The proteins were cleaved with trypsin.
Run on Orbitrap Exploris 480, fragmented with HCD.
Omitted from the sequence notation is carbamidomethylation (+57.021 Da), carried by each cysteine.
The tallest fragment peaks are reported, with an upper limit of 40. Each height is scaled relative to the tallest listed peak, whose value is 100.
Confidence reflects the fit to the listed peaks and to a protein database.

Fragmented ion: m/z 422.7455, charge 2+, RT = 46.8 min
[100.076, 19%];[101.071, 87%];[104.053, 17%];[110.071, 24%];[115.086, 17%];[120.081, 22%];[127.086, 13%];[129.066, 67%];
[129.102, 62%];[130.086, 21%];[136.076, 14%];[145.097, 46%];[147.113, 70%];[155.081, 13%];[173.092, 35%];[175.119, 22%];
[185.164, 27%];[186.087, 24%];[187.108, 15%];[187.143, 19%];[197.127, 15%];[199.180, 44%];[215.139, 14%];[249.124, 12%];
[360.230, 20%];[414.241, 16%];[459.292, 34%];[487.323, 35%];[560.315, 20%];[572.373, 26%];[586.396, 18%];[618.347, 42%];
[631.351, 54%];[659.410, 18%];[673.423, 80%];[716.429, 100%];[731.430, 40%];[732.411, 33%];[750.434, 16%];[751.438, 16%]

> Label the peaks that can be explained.
y1 147.113
y5 459.292
y6 572.373
y7 659.410
y8 716.429
b2 129.066
b3 186.087
y1-H2O 129.102
y1-NH3 130.086
a2 101.071

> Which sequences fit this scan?
GAGSLVGGVK - very high

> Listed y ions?
y1, y5, y6, y7 and y8.

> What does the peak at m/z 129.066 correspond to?
For m/z 129.066, the assignment is b2: the first 2 residues (GA), charge 1+.

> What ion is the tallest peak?
The m/z 716.429 peak is y8, meaning the last 8 residues (GSLVGGVK), charge 1+.

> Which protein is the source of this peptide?
Beta-D-glucoside glucohydrolase (pRL120344, Q1M4B6, Rhizobium johnstonii), residues 48 to 57; it is shared, with other genes numbering 12.